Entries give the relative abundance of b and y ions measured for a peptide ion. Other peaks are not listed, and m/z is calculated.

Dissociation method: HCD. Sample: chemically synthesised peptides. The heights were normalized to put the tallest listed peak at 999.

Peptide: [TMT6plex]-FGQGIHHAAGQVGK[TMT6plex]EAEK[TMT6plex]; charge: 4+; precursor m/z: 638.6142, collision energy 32
435.245 353 b6++
503.775 529 b7++
539.293 470 b8++
560.342 176 y6++
561.658 705 y12+++
562.319 294 b3
574.812 235 b9++
603.323 59 b10++
607.344 176 y13+++
609.877 118 y7++
619.340 118 b4
667.352 59 b11++
673.906 59 y8++
702.417 529 y9++
732.424 294 b5
737.935 881 y10++
773.454 999 y11++
841.983 294 y12++
869.483 470 b6

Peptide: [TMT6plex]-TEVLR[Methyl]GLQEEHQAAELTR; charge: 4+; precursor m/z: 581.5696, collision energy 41
175.119 529 y1
276.167 160 y2
331.218 70 b1
389.251 380 y3
421.768 50 b5++
450.279 90 b6++
460.260 340 b2
463.246 50 y8++
506.821 170 b7++
512.617 190 b11+++
518.293 430 y4
555.304 90 b12+++
559.329 270 b3
570.851 330 b8++
578.983 50 b13+++
589.330 599 y5
635.372 609 b9++
660.367 999 y6
672.413 150 b4
699.893 739 b10++
768.423 140 b11++
788.426 400 y7
925.485 50 y8
1398.779 30 b10

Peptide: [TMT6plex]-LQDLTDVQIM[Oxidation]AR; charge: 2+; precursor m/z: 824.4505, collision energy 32
175.119 280 y1
246.156 90 y2
343.254 440 b1
393.191 30 y3
471.313 310 b2
506.276 10 y4
586.340 839 b3
634.334 30 y5
699.424 170 b4
733.403 230 y6
800.472 120 b5
848.429 40 y7
915.498 999 b6
949.477 60 y8
1014.567 280 b7
1062.561 160 y9
1142.625 340 b8
1177.588 110 y10
1255.710 120 b9
1305.647 100 y11
1402.745 20 b10

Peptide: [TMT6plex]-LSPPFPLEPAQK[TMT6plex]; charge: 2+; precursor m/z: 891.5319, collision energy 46
343.254 949 b1
376.276 500 y1
430.286 709 b2
504.334 300 y2
527.339 70 b3
575.371 180 y3
624.392 20 b4
672.424 999 y4
676.892 10 y10++
771.460 110 b5
801.467 100 y5
914.551 30 y6
1011.604 110 y7
1158.672 20 y8

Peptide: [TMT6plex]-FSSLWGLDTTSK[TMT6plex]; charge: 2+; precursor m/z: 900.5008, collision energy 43
376.276 400 y1
377.239 599 b1
463.308 390 y2
464.271 519 b2
551.303 999 b3
564.355 190 y3
664.387 519 b4
665.403 450 y4
780.430 140 y5
850.466 130 b5
893.514 50 y6
907.488 200 b6
950.536 180 y7
1020.572 40 b7
1135.599 120 b8
1136.615 140 y8
1236.646 10 b9
1249.699 20 y9
1336.731 10 y10
1337.694 10 b10
1423.763 20 y11

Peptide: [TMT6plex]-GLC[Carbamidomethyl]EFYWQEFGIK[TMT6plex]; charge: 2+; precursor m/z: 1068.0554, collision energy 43
287.192 539 b1
376.276 819 y1
400.276 370 b2
489.360 170 y2
546.381 360 y3
560.306 450 b3
689.349 999 b4
693.450 280 y4
822.492 130 y5
836.417 739 b5
950.551 80 y6
999.481 390 b6
1185.560 80 b7
1313.619 60 b8
1442.661 50 b9

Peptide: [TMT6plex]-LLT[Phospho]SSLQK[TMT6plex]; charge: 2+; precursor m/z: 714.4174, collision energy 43
343.254 999 b1
376.276 579 y1
456.338 300 b2
504.334 320 y2
617.418 160 y3
704.450 150 y4
791.482 190 y5